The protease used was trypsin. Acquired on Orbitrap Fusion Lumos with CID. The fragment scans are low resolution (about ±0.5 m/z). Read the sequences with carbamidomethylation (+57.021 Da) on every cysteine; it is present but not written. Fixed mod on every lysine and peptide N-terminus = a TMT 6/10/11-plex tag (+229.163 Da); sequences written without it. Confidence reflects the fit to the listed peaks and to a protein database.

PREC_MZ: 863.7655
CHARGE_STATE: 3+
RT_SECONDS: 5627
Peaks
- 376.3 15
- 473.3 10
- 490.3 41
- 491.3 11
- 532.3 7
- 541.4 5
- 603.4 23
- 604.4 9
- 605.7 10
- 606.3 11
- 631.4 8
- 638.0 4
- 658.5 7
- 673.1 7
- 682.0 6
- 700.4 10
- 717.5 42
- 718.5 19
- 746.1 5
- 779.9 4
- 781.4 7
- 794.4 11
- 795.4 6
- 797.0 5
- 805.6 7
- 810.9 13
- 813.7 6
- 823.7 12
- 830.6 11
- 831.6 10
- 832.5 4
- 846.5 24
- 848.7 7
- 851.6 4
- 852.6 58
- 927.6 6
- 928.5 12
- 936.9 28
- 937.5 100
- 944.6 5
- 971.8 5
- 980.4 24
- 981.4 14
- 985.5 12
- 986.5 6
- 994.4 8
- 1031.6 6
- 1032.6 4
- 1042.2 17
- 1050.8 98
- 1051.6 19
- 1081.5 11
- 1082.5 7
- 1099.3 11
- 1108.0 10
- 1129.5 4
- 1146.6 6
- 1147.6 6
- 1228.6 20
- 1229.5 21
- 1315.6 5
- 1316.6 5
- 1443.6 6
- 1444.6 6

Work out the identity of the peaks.
y1: 376.3
y2: 490.3
y3: 603.4
y4: 717.5
y5: 830.6
y6: 944.6
y7: 1031.6
y8: 1146.6
y9^2: 638.0
y12^2: 805.6
b4: 631.4
b5: 794.4
b7: 980.4
b8: 1081.5
b9: 1228.6
b10: 1315.6
b10^2: 658.5
b11: 1443.6
b12^2: 779.9
b13^2: 823.7
b15^2: 936.9
b16^2: 994.4
b17^2: 1050.8
y4-17: 700.4
y6-17: 927.6
y8-17: 1129.5
b9-18^2: 605.7
y2-17 or y6^2: 473.3
y2 M+1: 491.3
y3 M+1: 604.4
y4 M+1: 718.5
b5 M+1: 795.4
b7 M+1: 981.4
y7 M+1: 1032.6
b8 M+1: 1082.5
y8 M+1: 1147.6
b11 M+1: 1444.6

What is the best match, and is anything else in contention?
EGSQYGETFSQDSNLNLNK
How sure: 99%
Alternatives: none

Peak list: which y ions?
y1, y2, y3, y4, y5, y6, y7, y8, y9 and y12.